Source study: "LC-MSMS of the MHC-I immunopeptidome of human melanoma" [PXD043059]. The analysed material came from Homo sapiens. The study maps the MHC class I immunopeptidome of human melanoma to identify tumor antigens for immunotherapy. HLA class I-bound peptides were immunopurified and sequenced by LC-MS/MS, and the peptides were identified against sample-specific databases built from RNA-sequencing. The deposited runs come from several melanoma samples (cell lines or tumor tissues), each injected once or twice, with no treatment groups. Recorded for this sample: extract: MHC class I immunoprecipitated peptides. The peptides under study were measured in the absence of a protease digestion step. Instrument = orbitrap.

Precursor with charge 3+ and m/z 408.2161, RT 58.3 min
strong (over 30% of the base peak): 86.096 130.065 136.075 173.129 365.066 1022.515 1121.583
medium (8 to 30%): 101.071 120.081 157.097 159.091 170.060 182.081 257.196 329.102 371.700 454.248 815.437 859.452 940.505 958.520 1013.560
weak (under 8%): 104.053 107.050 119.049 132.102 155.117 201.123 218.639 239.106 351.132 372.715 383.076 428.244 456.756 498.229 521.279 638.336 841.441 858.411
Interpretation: TVDRNRLWY, confident, 99%
Modifications: none
Formula: C55H83N17O15
From protein: Leucine-rich repeat-containing protein 28 (LRRC28, Q86X40)
Position in protein: 163-171
Order taken from the database: R4-R6
Assignments: 182.081 y1; 454.248 y6^2+; 1022.515 y7; 1121.583 y8; 201.123 b2; 371.700 b6^2+; 428.244 b7^2+; 521.279 b8^2+; 173.129 a2; 86.096 Imm-L/I; 136.075 Imm-Y; 159.091 Imm-W